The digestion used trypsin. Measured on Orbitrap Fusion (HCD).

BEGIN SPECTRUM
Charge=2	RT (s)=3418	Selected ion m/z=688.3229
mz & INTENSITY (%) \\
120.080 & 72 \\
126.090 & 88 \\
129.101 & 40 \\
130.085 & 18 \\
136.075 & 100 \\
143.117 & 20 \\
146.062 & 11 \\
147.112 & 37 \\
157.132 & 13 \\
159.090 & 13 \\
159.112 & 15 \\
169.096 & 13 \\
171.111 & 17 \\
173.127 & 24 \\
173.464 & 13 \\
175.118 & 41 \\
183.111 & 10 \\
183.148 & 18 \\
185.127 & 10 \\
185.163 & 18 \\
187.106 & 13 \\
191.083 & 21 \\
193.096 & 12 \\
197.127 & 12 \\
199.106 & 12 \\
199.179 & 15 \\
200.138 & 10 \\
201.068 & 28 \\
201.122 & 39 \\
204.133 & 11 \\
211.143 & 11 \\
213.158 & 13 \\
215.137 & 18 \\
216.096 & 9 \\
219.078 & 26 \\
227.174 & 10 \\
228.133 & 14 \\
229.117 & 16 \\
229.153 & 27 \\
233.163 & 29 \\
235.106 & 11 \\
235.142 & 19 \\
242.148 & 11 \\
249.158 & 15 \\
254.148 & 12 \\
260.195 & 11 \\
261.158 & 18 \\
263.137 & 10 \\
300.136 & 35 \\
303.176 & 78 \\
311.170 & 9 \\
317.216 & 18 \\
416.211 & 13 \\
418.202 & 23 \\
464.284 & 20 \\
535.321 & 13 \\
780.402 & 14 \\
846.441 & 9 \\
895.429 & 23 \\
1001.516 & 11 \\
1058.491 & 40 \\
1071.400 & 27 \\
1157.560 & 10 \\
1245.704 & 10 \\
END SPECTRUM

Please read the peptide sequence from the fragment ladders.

With a charge of 2+, the precursor at m/z 688.3229 amounts to 1374.631 Da as a neutral molecule.

y series, C-terminal end first, starting from the mass of water plus a proton (19.018):
y1 147.112: +128.094 = K
y2 260.195: +113.083 = L/I
y3 317.216: +57.021 = G
y4 464.284: +147.068 = F
y5 535.321: +71.037 = A
y7 780.402: +245.081 = a gap that could be M + N
y8 895.429: +115.027 = D
y9 1058.491: +163.062 = Y
y10 1157.560: +99.069 = V
Subtract the last y ion from the whole peptide (MH+): 218.08 = a gap that could be A + M(+15.99), or M + S

These steps get as far as <gap 218.08>VYD<gap 245.081>AFGLK, leaving the gaps open. I and L are not distinguished.

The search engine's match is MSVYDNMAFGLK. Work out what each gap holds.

218.08 Da is MS, whose residues add up to 218.073.
245.081 Da is NM, whose residues add up to 245.083.
Calculated mass 1374.631 Da; observed 1374.631 Da.

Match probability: 0.99
Fragment ions:
m/z 120.08: immonium F
m/z 129.10: y1-H2O
m/z 130.09: y1-NH3
m/z 136.08: immonium Y
m/z 147.11: y1
m/z 191.08: a2
m/z 201.07: b2-H2O
m/z 219.08: b2
m/z 260.20: y2
m/z 300.14: b3-H2O
m/z 317.22: y3
m/z 464.28: y4
m/z 535.32: y5
m/z 780.40: y7
m/z 895.43: y8
m/z 1058.49: y9
m/z 1157.56: y10